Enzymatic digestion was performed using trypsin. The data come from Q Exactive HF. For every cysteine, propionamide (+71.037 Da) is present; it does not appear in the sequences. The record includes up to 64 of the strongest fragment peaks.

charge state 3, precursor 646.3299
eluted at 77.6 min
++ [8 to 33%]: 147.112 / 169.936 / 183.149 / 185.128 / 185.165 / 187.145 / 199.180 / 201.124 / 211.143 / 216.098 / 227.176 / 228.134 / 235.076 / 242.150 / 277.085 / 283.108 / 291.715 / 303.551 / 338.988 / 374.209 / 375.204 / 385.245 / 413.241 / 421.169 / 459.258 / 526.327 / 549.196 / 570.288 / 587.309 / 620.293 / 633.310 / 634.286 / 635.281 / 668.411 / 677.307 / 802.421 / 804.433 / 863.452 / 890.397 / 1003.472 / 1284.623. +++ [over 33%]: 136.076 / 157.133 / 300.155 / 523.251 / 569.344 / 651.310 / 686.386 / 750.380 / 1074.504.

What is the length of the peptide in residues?
It has 18 residues.

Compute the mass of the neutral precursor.
Taking the proton mass 1.00728 off the m/z and then multiplying by 3 gives 1935.968 Da.

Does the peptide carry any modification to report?
Yes, the peptide carries oxidation on M6 and oxidation on M15.

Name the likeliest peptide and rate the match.
ALDLLM(ox)ESNAIVQSM(ox)AAK (0.99)

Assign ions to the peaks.
147.112 (y1); 157.133 (a2); 185.128 (b2); 199.180 (internal LL-CO); 201.124 (y2-NH3); 216.098 (internal QS); 227.176 (internal LL); 228.134 (internal VQ); 235.076 (internal SM(ox)); 277.085 (internal M(ox)E); 300.155 (b3); 374.209 (internal LLM(ox)); 385.245 (a4); 413.241 (b4); 459.258 (y5-CH4SO); 523.251 (y5); 526.327 (b5); 587.309 (y6-CH4SO); 633.310 (y6-H2O); 634.286 (y6-NH3); 651.310 (y6); 686.386 (y7-CH4SO); 750.380 (y7); 863.452 (y8); 1003.472 (b9); 1074.504 (b10)